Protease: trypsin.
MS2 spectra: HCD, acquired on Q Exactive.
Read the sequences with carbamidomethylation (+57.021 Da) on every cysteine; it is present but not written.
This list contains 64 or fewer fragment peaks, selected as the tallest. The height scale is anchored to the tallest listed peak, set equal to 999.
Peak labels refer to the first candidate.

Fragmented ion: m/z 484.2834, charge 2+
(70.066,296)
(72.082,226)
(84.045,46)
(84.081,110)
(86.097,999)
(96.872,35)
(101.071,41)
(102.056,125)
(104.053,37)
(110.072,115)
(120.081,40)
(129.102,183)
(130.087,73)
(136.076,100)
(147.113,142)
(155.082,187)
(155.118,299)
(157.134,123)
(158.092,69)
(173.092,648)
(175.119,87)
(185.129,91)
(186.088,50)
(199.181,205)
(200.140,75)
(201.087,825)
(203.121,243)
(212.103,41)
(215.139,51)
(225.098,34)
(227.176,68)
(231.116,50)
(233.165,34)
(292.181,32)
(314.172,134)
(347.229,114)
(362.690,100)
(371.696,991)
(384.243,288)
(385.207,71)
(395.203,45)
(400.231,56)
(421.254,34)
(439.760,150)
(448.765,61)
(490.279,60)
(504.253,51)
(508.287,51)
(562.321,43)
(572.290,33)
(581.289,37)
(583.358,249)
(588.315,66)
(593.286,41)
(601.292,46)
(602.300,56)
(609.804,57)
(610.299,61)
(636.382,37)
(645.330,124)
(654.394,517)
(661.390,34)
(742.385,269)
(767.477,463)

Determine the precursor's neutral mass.
966.552 Da, obtained as 2 × (m/z − 1.00728).

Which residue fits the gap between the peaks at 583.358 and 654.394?
The interval measures 71.036 and matches alanine (A), residue mass 71.037.

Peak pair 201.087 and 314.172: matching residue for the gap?
The distance between the peaks is 113.085, which fits the residue mass of leucine or isoleucine (L/I), 113.084.

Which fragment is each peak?
72.082 V immonium; 84.045 E-H2O immonium; 84.081 K-NH3 immonium; 86.097 L/I immonium; 102.056 E immonium; 110.072 H immonium; 129.102 y1-H2O; 130.087 y1-NH3; 147.113 y1; 157.134 internal-IA-CO; 173.092 a2; 185.129 internal-IA; 201.087 b2; 225.098 internal-HS; 292.181 y5(2+); 314.172 b3; 347.229 y3; 384.243 y7(2+); 385.207 b4; 395.203 internal-AVHS; 421.254 internal-IAVH; 439.760 y8-H2O(2+); 448.765 y8(2+); 583.358 y5; 636.382 y6-H2O; 654.394 y6; 767.477 y7

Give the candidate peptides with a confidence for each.
AEIAVHSLK, 99%

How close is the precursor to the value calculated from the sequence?
The error is +2.5 ppm relative to the theoretical m/z of 484.2822.